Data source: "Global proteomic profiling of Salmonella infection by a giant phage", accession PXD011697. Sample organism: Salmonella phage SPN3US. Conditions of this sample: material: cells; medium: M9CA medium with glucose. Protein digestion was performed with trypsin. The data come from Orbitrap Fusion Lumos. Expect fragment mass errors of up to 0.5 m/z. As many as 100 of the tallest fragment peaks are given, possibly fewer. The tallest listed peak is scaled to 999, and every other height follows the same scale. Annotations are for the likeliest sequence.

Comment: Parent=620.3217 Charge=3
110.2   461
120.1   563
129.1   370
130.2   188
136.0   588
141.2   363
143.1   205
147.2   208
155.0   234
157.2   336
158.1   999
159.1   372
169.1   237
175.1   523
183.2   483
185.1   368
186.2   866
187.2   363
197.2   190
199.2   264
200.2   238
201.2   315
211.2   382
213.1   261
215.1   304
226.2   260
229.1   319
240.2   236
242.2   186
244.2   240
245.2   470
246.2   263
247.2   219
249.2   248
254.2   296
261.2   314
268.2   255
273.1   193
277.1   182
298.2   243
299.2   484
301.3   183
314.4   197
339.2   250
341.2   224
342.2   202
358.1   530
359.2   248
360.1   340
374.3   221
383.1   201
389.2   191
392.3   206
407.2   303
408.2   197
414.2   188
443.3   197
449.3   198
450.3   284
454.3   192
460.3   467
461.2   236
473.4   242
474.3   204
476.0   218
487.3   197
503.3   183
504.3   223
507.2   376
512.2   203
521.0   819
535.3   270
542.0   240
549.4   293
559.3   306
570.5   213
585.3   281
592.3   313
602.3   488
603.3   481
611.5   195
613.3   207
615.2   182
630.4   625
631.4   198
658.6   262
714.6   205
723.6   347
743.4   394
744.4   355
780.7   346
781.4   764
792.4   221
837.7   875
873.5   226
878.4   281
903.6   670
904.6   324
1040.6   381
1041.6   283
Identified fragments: y1 +R 175.1 | y2 +A 246.2 | y3 +L 359.2 | y4 +T 460.3 | y5 +V 559.3 | y6 +A 630.4 | y7 +L 743.4 | y8 +C(+57.02) 903.6 | y9 +H 1040.6 | y9^2 521.0 | y10^2 +Y 602.3 | y12^2 +EL 723.6 | y13^2 +D 780.7 | y14^2 +L 837.7 | b2 +NA 186.2 | b3 +L 299.2 | b4 +D 414.2 | y3-18 341.2 | a2 158.1 | y4-17 or y8-18^2 443.3 | immonium H 110.2 | immonium Y 136.0 | y6+i 631.4 | y8+i 904.6 | y9+i 1041.6
Rank 1: NALDELYHC(+57.02)LAVTLAR - secure, 99%
PTMs: carbamidomethylation on C9
Formula: C81H131N23O25S
Monoisotopic mass: 1857.9407 Da
Precursor mass error: +1.4 ppm
Matched intensity: 36%
Observed mass: 1857.943 Da
Residues the ladder does not order: N1-A2, E5-L6